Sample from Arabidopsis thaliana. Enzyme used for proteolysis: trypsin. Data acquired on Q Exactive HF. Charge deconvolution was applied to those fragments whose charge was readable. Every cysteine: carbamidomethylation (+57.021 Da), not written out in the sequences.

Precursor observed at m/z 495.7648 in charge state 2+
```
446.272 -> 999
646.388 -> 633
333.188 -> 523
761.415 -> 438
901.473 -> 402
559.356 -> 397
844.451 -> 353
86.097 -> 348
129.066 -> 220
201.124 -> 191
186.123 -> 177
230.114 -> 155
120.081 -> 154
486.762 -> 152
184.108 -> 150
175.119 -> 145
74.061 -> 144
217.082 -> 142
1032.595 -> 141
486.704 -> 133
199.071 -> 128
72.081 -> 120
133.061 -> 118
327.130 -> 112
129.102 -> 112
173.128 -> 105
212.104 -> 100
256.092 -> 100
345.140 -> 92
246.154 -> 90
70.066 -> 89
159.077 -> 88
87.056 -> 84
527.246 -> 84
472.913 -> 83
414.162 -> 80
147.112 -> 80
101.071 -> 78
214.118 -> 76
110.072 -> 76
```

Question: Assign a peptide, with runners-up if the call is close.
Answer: AGTDSIISAR [99%]

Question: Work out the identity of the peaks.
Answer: y(1)+ (175.119); y(2)+ (246.154); y(3)+ (333.188); y(4)+ (446.272); y(5)+ (559.356); y(6)+ (646.388); y(7)+ (761.415); b(2)+ (129.066); b(3)+ (230.114); b(4)+ (345.140); y(8)-H2O+ (844.451); y(9)-H2O+ (901.473); b(3)-H2O+ (212.104); b(4)-H2O+ (327.130); b(5)-H2O+ (414.162); b(6)-H2O+ (527.246); a(2)+ (101.071); p-H2O++ (486.762); internal GT (159.077); internal SI-CO (173.128); internal TD-H2O (199.071); internal SI (201.124); internal TD (217.082); immonium T (74.061); immonium L/I (86.097)